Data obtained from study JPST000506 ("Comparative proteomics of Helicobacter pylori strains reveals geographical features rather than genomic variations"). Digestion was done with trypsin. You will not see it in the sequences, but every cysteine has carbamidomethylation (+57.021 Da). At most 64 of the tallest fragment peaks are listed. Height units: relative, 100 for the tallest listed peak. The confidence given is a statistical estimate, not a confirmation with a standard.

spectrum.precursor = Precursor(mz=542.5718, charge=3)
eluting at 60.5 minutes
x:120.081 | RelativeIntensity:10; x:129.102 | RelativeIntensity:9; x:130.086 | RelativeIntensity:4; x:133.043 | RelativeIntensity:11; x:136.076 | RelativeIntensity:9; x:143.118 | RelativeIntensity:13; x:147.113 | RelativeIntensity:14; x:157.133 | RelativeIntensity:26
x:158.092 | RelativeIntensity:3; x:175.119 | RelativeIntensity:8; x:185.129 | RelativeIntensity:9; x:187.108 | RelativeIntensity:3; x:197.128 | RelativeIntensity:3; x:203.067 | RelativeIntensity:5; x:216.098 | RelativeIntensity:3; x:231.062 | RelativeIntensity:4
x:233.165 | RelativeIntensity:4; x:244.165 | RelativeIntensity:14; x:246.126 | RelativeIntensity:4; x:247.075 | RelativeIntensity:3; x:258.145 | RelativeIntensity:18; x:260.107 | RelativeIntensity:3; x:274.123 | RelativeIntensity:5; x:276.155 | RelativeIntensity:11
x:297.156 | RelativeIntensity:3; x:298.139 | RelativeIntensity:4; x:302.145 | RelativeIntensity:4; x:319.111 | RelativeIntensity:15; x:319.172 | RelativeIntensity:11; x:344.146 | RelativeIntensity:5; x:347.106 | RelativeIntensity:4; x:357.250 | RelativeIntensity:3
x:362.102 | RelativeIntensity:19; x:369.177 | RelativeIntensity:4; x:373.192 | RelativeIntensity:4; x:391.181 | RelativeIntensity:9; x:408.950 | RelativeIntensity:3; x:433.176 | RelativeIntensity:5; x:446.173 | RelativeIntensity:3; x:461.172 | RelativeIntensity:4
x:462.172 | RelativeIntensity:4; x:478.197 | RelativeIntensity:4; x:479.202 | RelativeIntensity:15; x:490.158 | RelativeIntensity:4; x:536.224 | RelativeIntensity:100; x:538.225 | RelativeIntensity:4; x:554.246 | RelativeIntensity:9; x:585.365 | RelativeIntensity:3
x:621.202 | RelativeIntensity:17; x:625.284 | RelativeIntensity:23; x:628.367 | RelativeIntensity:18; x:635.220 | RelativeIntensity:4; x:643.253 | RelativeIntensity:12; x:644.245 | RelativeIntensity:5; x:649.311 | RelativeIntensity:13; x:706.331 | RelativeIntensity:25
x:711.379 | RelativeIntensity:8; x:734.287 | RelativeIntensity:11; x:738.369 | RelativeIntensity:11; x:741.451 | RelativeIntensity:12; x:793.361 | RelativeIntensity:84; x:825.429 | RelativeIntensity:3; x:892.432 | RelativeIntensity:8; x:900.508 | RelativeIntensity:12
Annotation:
mz,ion
536.224,y5
793.361,y8
706.331,y7
362.102,b3
258.145,int SGI
621.202,b5
479.202,y4
649.311,y6
319.172,y3
734.287,b6
133.043,immonium C(cam)
175.119,y1
892.432,y9
203.067,int DD-CO
433.176,a4
274.123,int CL
302.145,y3-NH3
246.126,int CL-CO
231.062,int DD
373.192,int VCL
462.172,y4-NH3
490.158,int DDVC
461.172,b4
260.107,int VC
247.075,b2
158.092,y1-NH3
187.108,int VS
Top candidate: MDDVCLVSGIGCSGR
Posterior probability: 0.99
Modifications: only the fixed ones | Calculated mass: 1624.7007 Da | Intensity explained: 56% | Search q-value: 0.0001 | Precursor neutral mass: 1624.694 Da | Stretches of unproven order: M1-D2, S13-G14